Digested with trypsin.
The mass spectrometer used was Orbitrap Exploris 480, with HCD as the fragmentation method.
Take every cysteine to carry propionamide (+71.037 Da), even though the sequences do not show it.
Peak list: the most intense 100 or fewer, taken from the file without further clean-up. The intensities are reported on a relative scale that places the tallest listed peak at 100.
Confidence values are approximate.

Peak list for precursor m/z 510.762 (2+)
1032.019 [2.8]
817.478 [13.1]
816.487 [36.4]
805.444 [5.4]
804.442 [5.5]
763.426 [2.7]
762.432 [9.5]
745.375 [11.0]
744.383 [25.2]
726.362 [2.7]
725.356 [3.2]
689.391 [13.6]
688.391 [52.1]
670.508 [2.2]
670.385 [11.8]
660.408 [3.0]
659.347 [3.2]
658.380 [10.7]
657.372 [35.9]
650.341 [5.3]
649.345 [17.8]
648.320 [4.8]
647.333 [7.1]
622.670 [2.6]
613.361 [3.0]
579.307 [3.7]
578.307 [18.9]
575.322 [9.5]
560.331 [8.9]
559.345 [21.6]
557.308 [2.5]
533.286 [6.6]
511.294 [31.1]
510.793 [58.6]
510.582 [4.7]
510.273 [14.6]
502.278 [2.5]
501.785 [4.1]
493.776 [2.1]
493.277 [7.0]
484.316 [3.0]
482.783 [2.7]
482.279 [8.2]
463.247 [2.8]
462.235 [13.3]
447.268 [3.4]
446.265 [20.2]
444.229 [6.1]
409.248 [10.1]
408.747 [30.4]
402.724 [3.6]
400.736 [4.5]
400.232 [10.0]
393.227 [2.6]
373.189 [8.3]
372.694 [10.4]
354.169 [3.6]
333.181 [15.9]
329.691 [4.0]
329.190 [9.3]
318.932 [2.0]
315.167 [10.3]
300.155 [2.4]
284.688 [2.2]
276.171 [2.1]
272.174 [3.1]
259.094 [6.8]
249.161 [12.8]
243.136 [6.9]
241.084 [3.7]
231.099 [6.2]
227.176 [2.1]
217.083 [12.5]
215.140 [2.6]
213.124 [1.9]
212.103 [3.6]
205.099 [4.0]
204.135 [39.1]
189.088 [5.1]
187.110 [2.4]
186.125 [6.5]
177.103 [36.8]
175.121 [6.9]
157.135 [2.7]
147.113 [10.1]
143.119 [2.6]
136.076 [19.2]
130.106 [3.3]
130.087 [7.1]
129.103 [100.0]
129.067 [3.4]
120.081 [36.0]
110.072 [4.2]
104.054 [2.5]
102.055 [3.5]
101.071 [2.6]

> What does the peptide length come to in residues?
Its length is 9 residues.

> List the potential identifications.
TDFPNLSAR
ID confidence: 90%

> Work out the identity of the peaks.
120.081 -> immonium F | 175.121 -> y1 | 189.088 -> a2 | 217.083 -> b2 | 329.190 -> y6^2+ | 329.691 -> y6^2+ isotope | 402.724 -> y7^2+ | 657.372 -> y6 | 658.380 -> y6 isotope | 804.442 -> y7 | 805.444 -> y7 isotope
Probable co-eluting peptide: GFKEILEGK (2+), giving 147.113 -> y1 | 204.135 -> y2 | 205.099 -> b2 | 333.181 -> y3 | 446.265 -> y4 | 462.235 -> b4 | 559.345 -> y5 | 575.322 -> b5 | 688.391 -> y6 | 816.487 -> y7